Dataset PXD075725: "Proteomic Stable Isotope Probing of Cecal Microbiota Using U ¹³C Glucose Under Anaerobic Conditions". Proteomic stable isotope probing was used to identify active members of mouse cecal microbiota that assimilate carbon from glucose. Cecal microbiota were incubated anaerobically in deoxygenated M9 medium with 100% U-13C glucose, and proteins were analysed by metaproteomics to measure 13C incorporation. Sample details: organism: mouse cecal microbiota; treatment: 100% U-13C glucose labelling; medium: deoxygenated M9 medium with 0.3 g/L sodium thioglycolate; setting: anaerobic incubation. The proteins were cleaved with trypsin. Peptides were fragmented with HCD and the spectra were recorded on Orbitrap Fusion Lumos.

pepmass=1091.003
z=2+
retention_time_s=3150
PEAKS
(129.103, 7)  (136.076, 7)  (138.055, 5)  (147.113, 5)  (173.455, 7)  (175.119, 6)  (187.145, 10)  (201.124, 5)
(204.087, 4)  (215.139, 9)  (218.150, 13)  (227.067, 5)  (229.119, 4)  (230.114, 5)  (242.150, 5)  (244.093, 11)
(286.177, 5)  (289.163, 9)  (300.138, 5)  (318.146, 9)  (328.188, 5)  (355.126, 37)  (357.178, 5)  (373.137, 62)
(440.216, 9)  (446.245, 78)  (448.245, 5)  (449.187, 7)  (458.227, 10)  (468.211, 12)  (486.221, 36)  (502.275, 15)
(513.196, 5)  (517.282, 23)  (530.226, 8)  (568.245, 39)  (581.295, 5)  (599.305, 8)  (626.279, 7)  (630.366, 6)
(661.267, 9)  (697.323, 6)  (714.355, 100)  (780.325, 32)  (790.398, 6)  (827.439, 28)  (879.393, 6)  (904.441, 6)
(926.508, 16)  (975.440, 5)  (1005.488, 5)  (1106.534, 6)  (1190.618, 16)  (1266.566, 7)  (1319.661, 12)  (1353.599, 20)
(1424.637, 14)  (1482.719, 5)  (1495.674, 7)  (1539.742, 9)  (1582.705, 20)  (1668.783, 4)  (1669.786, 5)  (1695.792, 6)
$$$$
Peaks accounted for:
129.103 y1-H2O
147.113 y1
201.124 y2-NH3
218.150 y2
227.067 b2-H2O
230.114 SAA internal
242.150 QI internal
244.093 DQ internal
300.138 APM internal
355.126 b3-H2O
357.178 DQI internal
373.137 b3
446.245 y4
458.227 a4
468.211 b4-H2O
486.221 b4
517.282 y5
581.295 b5-H2O
599.305 b5
630.366 y6
790.398 y7
904.441 y8
1005.488 y9
1106.534 y10
1266.566 y11
1353.599 y12
1424.637 y13
1495.674 y14
1582.705 y15
1695.792 y16
Proposed peptides:
1) EDQIISAASC(cam)TTNC(cam)LAPMAK | 99%
Elemental formula: C88H149N25O33S3
Theoretical neutral mass: 2179.9912 Da
Backbone bonds with an ion: 16 of 19
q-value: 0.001
Peptide ends: one end was not made by the enzyme
Order not fixed by the main ion series: E1-Q3, P17-M18